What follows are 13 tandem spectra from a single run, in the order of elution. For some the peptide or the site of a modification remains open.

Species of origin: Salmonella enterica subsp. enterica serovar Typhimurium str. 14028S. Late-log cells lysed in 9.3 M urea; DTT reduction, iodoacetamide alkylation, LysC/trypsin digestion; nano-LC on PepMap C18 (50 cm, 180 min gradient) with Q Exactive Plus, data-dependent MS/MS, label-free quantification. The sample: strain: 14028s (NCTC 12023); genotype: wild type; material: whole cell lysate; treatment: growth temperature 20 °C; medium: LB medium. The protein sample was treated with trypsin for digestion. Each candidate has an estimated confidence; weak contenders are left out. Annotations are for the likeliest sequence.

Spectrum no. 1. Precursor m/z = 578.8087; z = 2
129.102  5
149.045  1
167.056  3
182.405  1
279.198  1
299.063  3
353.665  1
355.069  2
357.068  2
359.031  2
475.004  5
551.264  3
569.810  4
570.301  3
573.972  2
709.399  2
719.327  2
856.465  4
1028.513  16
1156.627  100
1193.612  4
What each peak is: 129.102 [y1-H2O]; 569.810 [parent-H2O 2+]; 570.301 [parent-NH3 2+]; 709.399 [y6]; 856.465 [y7]; 1028.513 [y9]
Candidate: KGDFSYVGRK
Certainty: 90%
Runners-up: none close

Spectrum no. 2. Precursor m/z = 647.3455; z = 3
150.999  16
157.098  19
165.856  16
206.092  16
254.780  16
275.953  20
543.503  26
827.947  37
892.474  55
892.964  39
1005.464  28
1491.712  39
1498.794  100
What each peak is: 157.098 [b2]; 827.947 [y15 2+]; 892.474 [y16 2+]; 1498.794 [y13]
Candidate: GVEGVTSVSDKLHVRDNK
Certainty: 60%
Runners-up: none close

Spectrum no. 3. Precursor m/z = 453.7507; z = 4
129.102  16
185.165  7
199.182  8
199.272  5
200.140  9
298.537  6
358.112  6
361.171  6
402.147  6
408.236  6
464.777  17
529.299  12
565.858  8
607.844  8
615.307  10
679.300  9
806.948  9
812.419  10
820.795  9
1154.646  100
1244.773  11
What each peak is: 408.236 [y6 2+]; 464.777 [y7 2+]; 529.299 [b5]; 1154.646 [y9]
Candidate: LSKEAEPEIYHAIRR
Certainty: 90%
Runners-up: none close

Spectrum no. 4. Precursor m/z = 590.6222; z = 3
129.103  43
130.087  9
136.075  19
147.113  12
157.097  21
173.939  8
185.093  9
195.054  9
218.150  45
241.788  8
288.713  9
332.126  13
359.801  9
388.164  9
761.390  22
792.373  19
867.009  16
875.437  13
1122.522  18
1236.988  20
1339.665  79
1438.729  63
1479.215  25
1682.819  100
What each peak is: 129.103 [y1-H2O]; 130.087 [y1-NH3]; 136.075 [immonium Y]; 147.113 [y1]; 157.097 [a2]; 185.093 [b2]; 218.150 [y2]; 332.126 [b3]; 1339.665 [y12]; 1438.729 [y13]; 1682.819 [y15]
Candidate: SPM[+15.9949]VGTFYRTPSPDAK
Certainty: 90%
Runners-up: none close

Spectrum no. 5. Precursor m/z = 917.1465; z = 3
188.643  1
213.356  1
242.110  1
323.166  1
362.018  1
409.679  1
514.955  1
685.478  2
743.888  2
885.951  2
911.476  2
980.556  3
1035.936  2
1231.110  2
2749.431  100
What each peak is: 743.888 [y16 2+]; 911.476 [parent-NH3 3+]; 980.556 [b9]; 1231.110 [b25 2+]; 2749.431 [parent]
Candidate: RIVQSPDAIPADSEAGRAALAQGGEAAK
Certainty: 60%
Runners-up: none close

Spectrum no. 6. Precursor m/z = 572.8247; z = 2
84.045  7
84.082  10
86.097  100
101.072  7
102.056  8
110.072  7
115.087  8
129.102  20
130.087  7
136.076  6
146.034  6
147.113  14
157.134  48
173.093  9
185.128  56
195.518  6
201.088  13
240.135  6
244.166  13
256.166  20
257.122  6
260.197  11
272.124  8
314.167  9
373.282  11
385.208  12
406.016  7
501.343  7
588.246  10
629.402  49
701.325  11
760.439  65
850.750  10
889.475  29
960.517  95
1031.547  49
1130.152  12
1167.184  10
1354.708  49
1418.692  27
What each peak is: 84.045 [immonium E-H2O]; 84.082 [immonium K-NH3]; 86.097 [immonium L/I]; 101.072 [immonium Q]; 102.056 [immonium E]; 129.102 [y1-H2O]; 130.087 [y1-NH3]; 147.113 [y1]; 157.134 [a2]; 173.093 [int(AE-CO)]; 185.128 [b2]; 201.088 [int(AE)]; 256.166 [b3]; 260.197 [y2]; 272.124 [int(AAE)]; 373.282 [y3]; 385.208 [b4]; 501.343 [y4]; 629.402 [y6]; 760.439 [y7]; 889.475 [y8]; 960.517 [y9]; 1031.547 [y10]
Candidate: IAAEMGAQIIK
Certainty: 99%
Runners-up: none close

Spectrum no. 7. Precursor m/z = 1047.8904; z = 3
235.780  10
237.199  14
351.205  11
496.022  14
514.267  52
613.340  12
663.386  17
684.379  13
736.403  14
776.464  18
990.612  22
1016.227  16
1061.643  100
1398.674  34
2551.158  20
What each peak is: 514.267 [y4]; 613.340 [y5]; 663.386 [b6]; 684.379 [y6]; 776.464 [b7]; 990.612 [b9]; 1061.643 [b10]; 1398.674 [y12]
Candidate: ILVEHALTLAPGLTTNVNEQNTQAVGFYK
Certainty: 90%
Runners-up: none close

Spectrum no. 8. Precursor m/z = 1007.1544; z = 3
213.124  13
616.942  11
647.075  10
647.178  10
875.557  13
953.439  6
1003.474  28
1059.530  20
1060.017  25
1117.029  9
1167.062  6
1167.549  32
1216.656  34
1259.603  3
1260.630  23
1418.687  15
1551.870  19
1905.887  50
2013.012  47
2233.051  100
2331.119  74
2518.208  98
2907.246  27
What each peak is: 953.439 [y16 2+]; 1003.474 [y8-H2O]; 1117.029 [y19 2+]; 1259.603 [y21 2+]; 1905.887 [y16]; 2233.051 [y19]; 2518.208 [y21]
Candidate: LASTEWVDIVNEDNEVIAQSSREQMR
Certainty: 60%
Runners-up: none close

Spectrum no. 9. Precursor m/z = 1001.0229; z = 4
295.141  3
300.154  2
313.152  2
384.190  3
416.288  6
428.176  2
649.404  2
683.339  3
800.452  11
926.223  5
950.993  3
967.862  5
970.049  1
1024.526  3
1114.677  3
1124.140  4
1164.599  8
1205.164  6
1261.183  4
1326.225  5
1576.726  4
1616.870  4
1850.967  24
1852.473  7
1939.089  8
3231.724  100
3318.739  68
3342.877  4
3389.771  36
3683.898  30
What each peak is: 295.141 [int(PNT-H2O)]; 300.154 [b3]; 313.152 [int(PNT)]; 384.190 [int(PNTA)]; 416.288 [y4]; 428.176 [int(DPNT)]; 683.339 [b7]; 800.452 [y8]; 970.049 [y19 2+]; 1205.164 [y23 2+]; 1939.089 [y19]; 3231.724 [y30]; 3318.739 [y31]; 3389.771 [y32]; 3683.898 [y35-H2O]
Candidate: LADPNTASPYASYLQYGHIANIDDIIAGKKPATDLGVK
Certainty: 60%
Runners-up: none close

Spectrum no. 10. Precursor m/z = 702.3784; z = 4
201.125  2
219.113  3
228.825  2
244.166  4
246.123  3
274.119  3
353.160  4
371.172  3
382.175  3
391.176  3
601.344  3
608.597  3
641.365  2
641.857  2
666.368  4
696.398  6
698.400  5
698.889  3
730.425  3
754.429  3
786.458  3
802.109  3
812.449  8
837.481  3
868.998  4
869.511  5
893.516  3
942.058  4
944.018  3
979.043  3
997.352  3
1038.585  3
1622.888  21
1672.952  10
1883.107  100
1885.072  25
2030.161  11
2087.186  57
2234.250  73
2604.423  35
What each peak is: 246.123 [int(SW-CO)]; 274.119 [int(SW)]; 353.160 [int(PSW-H2O)]; 371.172 [int(PSW)]; 391.176 [int(WFG)]; 601.344 [y11 2+]; 696.398 [y19 3+]; 786.458 [y14 2+]; 893.516 [y16 2+]; 942.058 [y17 2+]; 1672.952 [y15]; 1883.107 [y17]; 2030.161 [y18]; 2087.186 [y19]; 2234.250 [y20]; 2604.423 [y23]
Candidate: SDPSWFGFPITLKETSGVNRVELVK
Certainty: 90%
Runners-up: none close

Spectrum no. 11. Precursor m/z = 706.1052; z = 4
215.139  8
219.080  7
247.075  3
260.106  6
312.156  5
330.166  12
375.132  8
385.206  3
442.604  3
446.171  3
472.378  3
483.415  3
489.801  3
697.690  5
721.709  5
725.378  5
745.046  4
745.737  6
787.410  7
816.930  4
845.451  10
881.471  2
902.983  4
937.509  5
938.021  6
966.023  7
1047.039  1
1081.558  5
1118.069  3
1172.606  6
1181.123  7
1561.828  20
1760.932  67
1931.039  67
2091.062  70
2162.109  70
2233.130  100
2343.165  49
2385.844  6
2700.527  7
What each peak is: 215.139 [b2]; 219.080 [int(DM-CO)]; 247.075 [int(DM)]; 260.106 [int(MQ)]; 312.156 [b3-H2O]; 330.166 [b3]; 375.132 [int(DMQ)]; 446.171 [int(DMQA)]; 697.690 [y17 3+]; 745.046 [y19 3+]; 845.451 [y13 2+]; 937.509 [y15 2+]; 966.023 [y16 2+]; 1081.558 [y18 2+]; 1172.606 [y20-NH3 2+]; 1181.123 [y20 2+]; 1561.828 [y12]; 1760.932 [y14]; 1931.039 [y16]; 2091.062 [y17]; 2162.109 [y18]; 2233.130 [y19]; 2343.165 [y20-H2O]
Candidate: ITDMQAAC[+57.0215]GLAQLERVEEFVEQRK
Certainty: 90%
Runners-up: none close

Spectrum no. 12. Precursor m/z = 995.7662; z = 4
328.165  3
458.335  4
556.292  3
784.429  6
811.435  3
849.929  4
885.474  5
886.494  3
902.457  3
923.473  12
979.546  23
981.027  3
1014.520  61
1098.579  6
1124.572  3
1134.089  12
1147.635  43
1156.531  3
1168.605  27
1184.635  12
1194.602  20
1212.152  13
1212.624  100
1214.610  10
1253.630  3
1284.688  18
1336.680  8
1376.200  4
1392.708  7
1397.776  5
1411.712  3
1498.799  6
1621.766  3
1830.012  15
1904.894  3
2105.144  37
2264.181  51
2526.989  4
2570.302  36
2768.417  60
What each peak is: 458.335 [y4]; 556.292 [b11 2+]; 784.429 [b8]; 849.929 [b17-NH3 2+]; 885.474 [b9]; 923.473 [y25 3+]; 979.546 [y18 2+]; 1014.520 [b10]; 1124.572 [y20-NH3 2+]; 1147.635 [y10]; 1168.605 [y21 2+]; 1194.602 [b12-H2O]; 1212.624 [b12]; 1284.688 [y11]; 1376.200 [y25-NH3 2+]; 1392.708 [b14-H2O]; 1397.776 [y12]; 1830.012 [y16]; 2105.144 [y19]; 2570.302 [y23]; 2768.417 [y25]
Candidate: LAGTERGVTEPTPTFSAC[+57.0215]FGAAFLTLHPTQYAEVLVK
Certainty: 90%
Runners-up: none close

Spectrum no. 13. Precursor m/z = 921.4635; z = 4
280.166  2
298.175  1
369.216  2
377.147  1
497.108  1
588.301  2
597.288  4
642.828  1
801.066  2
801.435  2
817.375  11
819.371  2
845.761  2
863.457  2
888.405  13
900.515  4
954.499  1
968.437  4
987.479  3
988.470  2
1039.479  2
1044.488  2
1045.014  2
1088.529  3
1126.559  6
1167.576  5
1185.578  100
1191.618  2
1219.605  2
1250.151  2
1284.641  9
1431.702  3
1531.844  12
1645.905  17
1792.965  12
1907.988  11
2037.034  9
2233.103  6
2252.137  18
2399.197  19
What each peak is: 280.166 [int(VPT-H2O)]; 298.175 [int(VPT)]; 369.216 [int(PTVA)]; 377.147 [int(NFD)]; 588.301 [int(PVYEV)]; 597.288 [y5]; 642.828 [y12 2+]; 817.375 [y7]; 888.405 [y8]; 900.515 [b8]; 954.499 [b17 2+]; 987.479 [y9]; 1088.529 [y10]; 1126.559 [b20 2+]; 1167.576 [y11-H2O]; 1185.578 [y11]; 1284.641 [y12]; 1431.702 [y13]; 1531.844 [b14]; 1645.905 [b15]; 1792.965 [b16]; 1907.988 [b17]; 2037.034 [b18]; 2252.137 [b20]; 2399.197 [b21]
Candidate: AIKPVYEVFKDAGINFDESQFVPTVAGYYTDAK
Certainty: 90%
Runners-up: none close